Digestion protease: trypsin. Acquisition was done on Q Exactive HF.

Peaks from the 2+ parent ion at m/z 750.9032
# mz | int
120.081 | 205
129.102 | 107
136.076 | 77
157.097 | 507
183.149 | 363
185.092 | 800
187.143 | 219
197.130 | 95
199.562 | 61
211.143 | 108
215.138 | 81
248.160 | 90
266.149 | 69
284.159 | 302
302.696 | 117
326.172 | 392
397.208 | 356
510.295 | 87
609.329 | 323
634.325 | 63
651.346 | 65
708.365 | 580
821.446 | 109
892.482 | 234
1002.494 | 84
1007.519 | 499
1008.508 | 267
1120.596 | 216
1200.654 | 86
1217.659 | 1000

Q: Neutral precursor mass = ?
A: 1499.792 Da = 2 × (m/z − 1.00728).

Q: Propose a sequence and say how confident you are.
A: SPVPLDAIGQFQTK 0.99

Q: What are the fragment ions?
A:
1217.659: y11
185.092: b2
708.365: y6
157.097: a2
1007.519: y9
326.172: int(PLD)
183.149: int(PL-CO)
397.208: int(PLDA)
609.329: b6
284.159: b3
892.482: y8
1120.596: y10
120.081: F immonium
821.446: y7
211.143: int(PL)
129.102: y1-H2O
197.130: int(PV)
248.160: y2
510.295: int(PLDAI)
266.149: b3-H2O
651.346: y5
634.325: y5-NH3

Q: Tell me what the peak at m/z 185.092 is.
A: For m/z 185.092, the assignment is b2: the first 2 residues (SP), charge 1+.